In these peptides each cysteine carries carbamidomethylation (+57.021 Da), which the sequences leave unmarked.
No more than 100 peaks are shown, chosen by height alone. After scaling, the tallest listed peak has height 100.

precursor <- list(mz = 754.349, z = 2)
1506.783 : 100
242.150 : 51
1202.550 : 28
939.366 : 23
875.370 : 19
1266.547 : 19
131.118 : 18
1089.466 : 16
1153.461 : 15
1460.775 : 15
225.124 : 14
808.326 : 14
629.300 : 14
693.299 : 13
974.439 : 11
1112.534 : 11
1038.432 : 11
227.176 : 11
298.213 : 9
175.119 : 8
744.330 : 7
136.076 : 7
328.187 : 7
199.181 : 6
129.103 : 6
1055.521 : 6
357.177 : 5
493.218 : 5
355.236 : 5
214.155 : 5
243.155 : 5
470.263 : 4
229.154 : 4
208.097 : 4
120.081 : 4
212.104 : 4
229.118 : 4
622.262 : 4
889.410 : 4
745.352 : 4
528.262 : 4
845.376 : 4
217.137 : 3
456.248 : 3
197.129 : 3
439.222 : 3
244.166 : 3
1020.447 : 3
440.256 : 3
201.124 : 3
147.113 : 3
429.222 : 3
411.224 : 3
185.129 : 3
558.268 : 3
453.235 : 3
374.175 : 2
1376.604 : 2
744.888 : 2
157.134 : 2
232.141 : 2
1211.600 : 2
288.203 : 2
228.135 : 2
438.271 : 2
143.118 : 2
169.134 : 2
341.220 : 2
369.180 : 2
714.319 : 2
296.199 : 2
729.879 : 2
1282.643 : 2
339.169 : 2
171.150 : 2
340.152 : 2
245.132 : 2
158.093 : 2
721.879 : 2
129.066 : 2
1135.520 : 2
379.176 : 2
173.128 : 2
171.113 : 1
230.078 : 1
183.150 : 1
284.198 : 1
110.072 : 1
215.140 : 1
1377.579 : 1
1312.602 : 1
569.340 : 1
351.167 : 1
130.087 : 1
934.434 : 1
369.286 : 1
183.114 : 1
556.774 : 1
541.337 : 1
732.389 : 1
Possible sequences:
  LQLDVMDAENM[+15.9949]GR (confidence 99%)
Modified residues: oxidation on M11 | Theoretical neutral mass: 1506.6807 Da | Intensity explained: 51% | Cleavages seen: 11 of 12 | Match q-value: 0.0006 | Protein: Tricalbin (SMACR_02980, A0A8S8ZX74) | Protein positions: 776-788 | Species: Sordaria macrospora | Measured neutral mass: 1506.683 Da | Order not fixed by the main ion series: L1-Q2
Peak annotations:
- 242.150: b2
- 1202.550: y11-CH4SO
- 939.366: y8
- 875.370: y8-CH4SO
- 1266.547: y11
- 1089.466: y10-CH4SO
- 1153.461: y10
- 225.124: b2-NH3
- 808.326: y7
- 629.300: y6-CH4SO
- 693.299: y6
- 974.439: y9-CH4SO
- 1038.432: y9
- 175.119: y1
- 744.330: y7-CH4SO
- 328.187: internal-LDV
- 357.177: internal-QLD
- 493.218: y4
- 355.236: b3
- 214.155: a2
- 243.155: b2 isotope
- 470.263: b4
- 622.262: y5
- 456.248: internal-QLDV
- 429.222: y4-CH4SO
- 453.235: b4-NH3
- 1376.604: y12-H2O
- 232.141: y2
- 158.093: y1-NH3
- 379.176: y3
- 1377.579: y12-NH3

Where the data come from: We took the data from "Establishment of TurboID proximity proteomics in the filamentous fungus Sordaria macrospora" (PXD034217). The sample comes from Sordaria macrospora. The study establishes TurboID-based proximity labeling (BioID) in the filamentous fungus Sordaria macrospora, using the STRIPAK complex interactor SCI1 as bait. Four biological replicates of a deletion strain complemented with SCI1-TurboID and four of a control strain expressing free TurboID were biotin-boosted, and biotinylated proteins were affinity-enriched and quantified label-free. Conditions of this sample: material: mycelium; medium: Sordaria Westergaard's medium with 50 nM biotin and 40 mg/L arginine; time: 4 days growth; treatment: biotin boost 10 µM, 30 min; extract: biotin affinity purification (Strep-Tactin). The digest was prepared with trypsin. The mass spectrometer used for acquisition was Q Exactive HF. The software merged each recognised isotope cluster into one peak at charge 1.